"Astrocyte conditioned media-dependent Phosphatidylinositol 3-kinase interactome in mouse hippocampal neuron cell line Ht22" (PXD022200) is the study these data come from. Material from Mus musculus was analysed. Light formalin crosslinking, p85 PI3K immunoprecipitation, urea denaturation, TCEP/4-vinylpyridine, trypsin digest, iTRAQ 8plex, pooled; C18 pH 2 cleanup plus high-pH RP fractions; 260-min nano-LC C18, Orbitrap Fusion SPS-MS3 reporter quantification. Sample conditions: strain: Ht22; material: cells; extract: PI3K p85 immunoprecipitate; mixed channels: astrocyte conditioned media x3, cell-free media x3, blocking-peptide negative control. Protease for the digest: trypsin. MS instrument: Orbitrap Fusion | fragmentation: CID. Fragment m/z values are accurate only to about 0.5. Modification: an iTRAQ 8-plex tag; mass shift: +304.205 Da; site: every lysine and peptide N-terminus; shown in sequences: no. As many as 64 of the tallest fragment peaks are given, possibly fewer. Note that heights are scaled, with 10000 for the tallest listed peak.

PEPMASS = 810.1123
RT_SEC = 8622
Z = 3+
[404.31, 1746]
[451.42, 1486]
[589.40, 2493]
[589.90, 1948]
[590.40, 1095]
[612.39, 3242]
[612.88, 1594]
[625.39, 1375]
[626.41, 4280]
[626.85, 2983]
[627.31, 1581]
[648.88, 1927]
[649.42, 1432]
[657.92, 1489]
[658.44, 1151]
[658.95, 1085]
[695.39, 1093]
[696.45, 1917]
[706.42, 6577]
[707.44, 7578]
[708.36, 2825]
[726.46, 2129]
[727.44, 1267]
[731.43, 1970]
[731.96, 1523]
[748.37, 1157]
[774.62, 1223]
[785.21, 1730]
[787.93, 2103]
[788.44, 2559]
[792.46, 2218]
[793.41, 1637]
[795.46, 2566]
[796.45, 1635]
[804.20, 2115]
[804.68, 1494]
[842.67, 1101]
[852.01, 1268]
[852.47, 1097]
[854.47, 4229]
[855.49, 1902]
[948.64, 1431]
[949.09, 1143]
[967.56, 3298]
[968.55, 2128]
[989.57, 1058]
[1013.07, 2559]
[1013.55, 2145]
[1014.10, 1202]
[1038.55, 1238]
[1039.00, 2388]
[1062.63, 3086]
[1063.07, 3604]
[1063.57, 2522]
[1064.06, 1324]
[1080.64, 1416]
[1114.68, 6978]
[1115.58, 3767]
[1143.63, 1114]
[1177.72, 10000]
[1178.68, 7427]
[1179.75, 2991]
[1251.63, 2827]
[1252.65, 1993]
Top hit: VEYVFGDHPLIQFQYIR [0.90]
Chemical formula: C109[13C]7H170N27[15N]O29 | Monoisotopic mass: 2427.2894 Da | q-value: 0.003 | From protein: Phosphatidylinositol 4,5-bisphosphate 3-kinase catalytic subunit beta isoform (Pik3cb, Q8BTI9) | Protein positions: 248-264 | Protein's organism: Mus musculus | Order taken from the database: F5-D7, F13-Q14, Y15-R17
Labelled peaks:
404.31 → b1
451.42 → y3
589.40 → y9(2+)
626.41 → b8(2+)
657.92 → y10(2+)
696.45 → b3
706.42 → y11-H2O(2+)
726.46 → y5
727.44 → y5 isotope
731.43 → b10(2+)
787.93 → b11(2+)
795.46 → b4
796.45 → b4 isotope
804.20 → precursor-H2O(3+)
852.01 → b12(2+)
854.47 → y6
855.49 → y6 isotope
948.64 → y15(2+)
967.56 → y7
968.55 → y7 isotope
989.57 → b14(2+)
1013.07 → y16(2+)
1080.64 → y8
1114.68 → b7
1115.58 → b7 isotope
1177.72 → y9
1178.68 → y9 isotope
1251.63 → b8
1252.65 → b8 isotope